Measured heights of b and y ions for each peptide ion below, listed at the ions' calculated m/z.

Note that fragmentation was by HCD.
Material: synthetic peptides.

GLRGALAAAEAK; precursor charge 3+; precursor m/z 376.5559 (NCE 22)
	147.113:854 = y1
	171.113:1486 = b2
	209.618:435 = y4++
	218.150:2408 = y2
	245.137:1661 = y5++
	280.656:1537 = y6++
	284.682:739 = b6++
	320.200:1074 = b7++
	337.198:152 = y7++
	347.193:1259 = y3
	355.719:172 = b8++
	418.230:5337 = y4
	455.272:3823 = b5
	479.277:534 = y10++
	489.267:10000 = y5
	491.277:201 = b11++
	560.304:5913 = y6
	568.357:5923 = b6
	639.394:4275 = b7
	673.388:192 = y7

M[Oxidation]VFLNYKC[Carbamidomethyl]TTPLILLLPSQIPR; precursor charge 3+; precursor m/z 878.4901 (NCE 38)
	175.119:564 = y1
	247.111:1661 = b2
	272.172:1278 = y2
	349.203:245 = y6++
	385.256:172 = y3
	394.180:2190 = b3
	507.264:443 = b4
	513.314:267 = y4
	600.346:440 = y5
	621.307:326 = b5
	697.399:10000 = y6
	784.370:336 = b6
	799.409:138 = b13++
	810.483:3054 = y7
	923.567:2620 = y8
	1036.651:1676 = y9
	1149.735:488 = y10
	1274.591:353 = b10
	1359.872:575 = y12

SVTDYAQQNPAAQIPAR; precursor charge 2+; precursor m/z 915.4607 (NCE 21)
	175.119:404 = y1
	187.108:185 = b2
	246.156:199 = y2
	288.155:108 = b3
	343.209:10000 = y3
	403.182:396 = b4
	456.293:2651 = y4
	566.246:608 = b5
	584.352:1393 = y5
	597.323:189 = y11++
	632.841:154 = y12++
	637.283:981 = b6
	655.389:1053 = y6
	714.373:474 = y13++
	726.426:226 = y7
	765.341:759 = b7
	771.887:289 = y14++
	822.410:1222 = y15++
	823.478:4592 = y8
	893.400:1421 = b8
	937.521:2947 = y9
	1007.443:1998 = b9
	1065.580:1621 = y10
	1104.496:82 = b10
	1175.533:371 = b11
	1193.639:1494 = y11
	1246.570:596 = b12
	1264.676:1186 = y12
	1374.628:1104 = b13
	1427.739:144 = y13
	1487.713:3459 = b14
	1542.766:84 = y14
	1643.814:41 = y15
	1655.802:144 = b16